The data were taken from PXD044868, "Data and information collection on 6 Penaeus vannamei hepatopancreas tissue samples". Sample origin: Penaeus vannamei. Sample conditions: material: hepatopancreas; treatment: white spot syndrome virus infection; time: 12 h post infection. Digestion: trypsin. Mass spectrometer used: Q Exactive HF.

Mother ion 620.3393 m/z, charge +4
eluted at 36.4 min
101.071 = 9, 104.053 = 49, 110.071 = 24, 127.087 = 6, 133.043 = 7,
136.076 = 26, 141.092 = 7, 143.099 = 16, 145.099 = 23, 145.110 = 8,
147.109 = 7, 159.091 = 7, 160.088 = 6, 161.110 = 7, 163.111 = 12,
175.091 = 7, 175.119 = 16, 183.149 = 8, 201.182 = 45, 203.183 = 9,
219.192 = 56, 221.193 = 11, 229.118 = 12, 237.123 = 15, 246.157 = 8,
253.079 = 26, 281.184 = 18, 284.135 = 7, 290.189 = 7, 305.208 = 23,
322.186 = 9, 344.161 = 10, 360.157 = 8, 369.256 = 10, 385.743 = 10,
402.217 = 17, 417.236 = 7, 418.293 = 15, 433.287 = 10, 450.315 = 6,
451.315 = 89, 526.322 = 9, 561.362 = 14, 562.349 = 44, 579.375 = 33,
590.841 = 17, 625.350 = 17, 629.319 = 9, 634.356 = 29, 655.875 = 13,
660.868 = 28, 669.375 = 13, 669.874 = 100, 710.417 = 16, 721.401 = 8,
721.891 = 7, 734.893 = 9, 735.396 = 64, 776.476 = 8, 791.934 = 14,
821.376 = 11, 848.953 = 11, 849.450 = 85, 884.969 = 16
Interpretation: (itraq8)-K(itraq8)QGEESAMLDAMQK(itraq8)
Probability correct: 0.99
Modifications: an iTRAQ 8-plex tag on the N-terminus, an iTRAQ 8-plex tag on K1 and an iTRAQ 8-plex tag on K14 | Theoretical neutral mass: 2477.3386 Da | Mass error: -4.2 ppm | Explained intensity: 55% | Backbone bonds with an ion: 12 of 13 | Protein: C-type lectin domain-containing protein (C7M84_006993, A0A3R7P3L1) | Position in protein: 111-124 | Organism: Penaeus vannamei | Measured neutral mass: 2477.328 Da | Order not fixed by the main ion series: G3-E4
Fragment matches: 451.315 y(1), 579.375 y(2), 290.189 y(2)^2, 710.417 y(3), 369.256 b(1)^2, 433.287 b(2)^2, 526.322 b(4)^2, 590.841 b(5)^2, 634.356 b(6)^2, 669.874 b(7)^2, 735.396 b(8)^2, 791.934 b(9)^2, 849.450 b(10)^2, 884.969 b(11)^2, 561.362 y(2)-H2O, 562.349 y(2)-NH3, 625.350 b(6)-H2O^2, 660.868 b(7)-H2O^2, 229.118 internal LD, 360.157 internal MLD, 101.071 imm. Q, 104.053 imm. M